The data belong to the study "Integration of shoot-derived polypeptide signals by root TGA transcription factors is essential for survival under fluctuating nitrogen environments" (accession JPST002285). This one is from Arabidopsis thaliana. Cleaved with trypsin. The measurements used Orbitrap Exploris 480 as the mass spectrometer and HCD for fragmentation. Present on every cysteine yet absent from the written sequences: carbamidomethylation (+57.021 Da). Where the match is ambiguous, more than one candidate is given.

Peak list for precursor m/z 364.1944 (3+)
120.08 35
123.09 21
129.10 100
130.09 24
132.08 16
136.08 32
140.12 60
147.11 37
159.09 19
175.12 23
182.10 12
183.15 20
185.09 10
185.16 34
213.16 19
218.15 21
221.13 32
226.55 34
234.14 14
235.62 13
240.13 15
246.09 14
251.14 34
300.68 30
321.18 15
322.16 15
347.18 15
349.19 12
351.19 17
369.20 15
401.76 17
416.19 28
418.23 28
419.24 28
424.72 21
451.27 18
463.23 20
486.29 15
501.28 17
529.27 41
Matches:
#1 SGRDLVNMAK (high)
PTMs: none; Formula: C44H79N15O15S; Calculated mass: 1089.5601 Da; Precursor error: +1.2 ppm; Bond coverage: 6 of 9; Residues whose order the peaks leave open: S1-D4
Ions assigned:
ion	m/z
y1-H2O+	129.10
y1-NH3+	130.09
y1+	147.11
y2+	218.15
y3+	349.19
b4+	416.19
y4+	463.23
a5+	501.28
b5+	529.27